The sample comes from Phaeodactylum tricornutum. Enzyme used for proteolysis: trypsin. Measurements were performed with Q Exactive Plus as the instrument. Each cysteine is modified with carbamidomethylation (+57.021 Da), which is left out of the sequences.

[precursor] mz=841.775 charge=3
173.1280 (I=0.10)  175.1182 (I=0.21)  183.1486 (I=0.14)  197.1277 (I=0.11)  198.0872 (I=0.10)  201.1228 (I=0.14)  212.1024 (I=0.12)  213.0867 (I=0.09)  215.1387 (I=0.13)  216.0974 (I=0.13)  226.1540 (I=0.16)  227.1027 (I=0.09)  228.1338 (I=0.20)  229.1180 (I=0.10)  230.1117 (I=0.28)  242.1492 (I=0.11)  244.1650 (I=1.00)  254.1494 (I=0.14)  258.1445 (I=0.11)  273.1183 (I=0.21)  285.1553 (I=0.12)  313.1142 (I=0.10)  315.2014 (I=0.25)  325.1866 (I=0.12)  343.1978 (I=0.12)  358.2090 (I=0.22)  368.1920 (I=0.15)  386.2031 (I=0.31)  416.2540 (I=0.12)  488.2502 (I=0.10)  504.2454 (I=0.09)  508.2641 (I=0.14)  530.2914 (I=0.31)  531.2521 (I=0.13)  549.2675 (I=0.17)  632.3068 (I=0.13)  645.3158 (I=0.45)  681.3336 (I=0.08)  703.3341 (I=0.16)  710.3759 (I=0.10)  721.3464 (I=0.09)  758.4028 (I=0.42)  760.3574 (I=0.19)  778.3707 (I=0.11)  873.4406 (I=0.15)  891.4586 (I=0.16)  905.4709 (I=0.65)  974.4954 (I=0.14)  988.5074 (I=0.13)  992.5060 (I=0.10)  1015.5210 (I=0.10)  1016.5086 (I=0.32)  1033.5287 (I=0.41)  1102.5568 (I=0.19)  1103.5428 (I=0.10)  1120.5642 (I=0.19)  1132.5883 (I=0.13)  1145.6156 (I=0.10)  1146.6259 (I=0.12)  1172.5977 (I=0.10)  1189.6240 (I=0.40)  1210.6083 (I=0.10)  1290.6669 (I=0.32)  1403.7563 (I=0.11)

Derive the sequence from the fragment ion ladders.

The 3+ precursor ion, m/z 841.775, has neutral mass 2522.303 Da.

y-ion series, C-terminus onward, starting at 19.018 (water plus a proton):
y2 244.1650: +225.1472 = a gap that could be K + P
y3 315.2014: +71.0364 = A
y4 416.2540: +101.0526 = T
y5 530.2914: +114.0374 = N
y6 645.3158: +115.0244 = D
y7 758.4028: +113.0870 = L/I
y8 905.4709: +147.0681 = F
y9 1033.5287: +128.0578 = Q
y10 1132.5883: +99.0596 = V
y11 1189.6240: +57.0357 = G
y12 1290.6669: +101.0429 = T
y13 1403.7563: +113.0894 = L/I
Gap between the last y ion and the whole peptide (MH+): 1119.55 = a gap, not read here

b ions, from the N-terminus, starting at a proton (1.007):
b? 216.0974: +215.0901 = a gap that could be N + T, or Q + S
b? 273.1183: +57.0209 = G
b? 386.2031: +113.0848 = L/I
b? 549.2675: +163.0644 = Y
b? 721.3464: +172.0789 = a gap that could be A + T
b? 778.3707: +57.0243 = G
b? 891.4586: +113.0879 = L/I
b? 992.5060: +101.0474 = T
b? 1120.5642: +128.0582 = Q

The steps fix {215.0901}GLY{172.0789}GLTQLTGVQFLDNTA{225.1472}, where a mass stands for residues that they leave open. I and L are not distinguished.

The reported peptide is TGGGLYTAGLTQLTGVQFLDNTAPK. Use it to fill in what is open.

215.0901 Da is TGG, whose residues add up to 215.091.
172.0789 Da is TA, whose residues add up to 172.085.
225.1472 Da is PK, whose residues add up to 225.148.
Its calculated mass is 2522.302 Da, and the precursor gives 2522.303.

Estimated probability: 0.99
Assignments:
244.1650: y2
905.4709: y8
645.3158: y6
758.4028: y7
1033.5287: y9
1189.6240: y11
1016.5086: y9-NH3
1290.6669: y12
530.2914: y5
386.2031: b5
230.1117: int(TQ)
315.2014: y3
358.2090: a5
273.1183: b4
228.1338: int(VQ)
760.3574: b9-H2O
1120.5642: b12
1102.5568: b12-H2O
549.2675: b6
891.4586: b10
226.1540: y2-H2O
703.3341: b8-H2O
873.4406: b10-H2O
368.1920: b5-H2O
974.4954: b11-H2O
508.2641: y9-H2O++
201.1228: int(LD-CO)
531.2521: b6-H2O
632.3068: b7-H2O
1132.5883: y10
216.0974: b3
215.1387: int(LT)
416.2540: y4
343.1978: int(LTQ)
285.1553: int(GVQ)
212.1024: int(TQ-H2O)
325.1866: int(LTQ-H2O)
242.1492: int(QL)
197.1277: int(LT-H2O)
778.3707: b9
1403.7563: y13
258.1445: int(TGV)
992.5060: b11
1172.5977: y11-NH3
1145.6156: y22-H2O++
198.0872: b3-H2O
1103.5428: b12-NH3
1015.5210: y9-H2O
229.1180: int(LD)
504.2454: int(QFLD)
721.3464: b8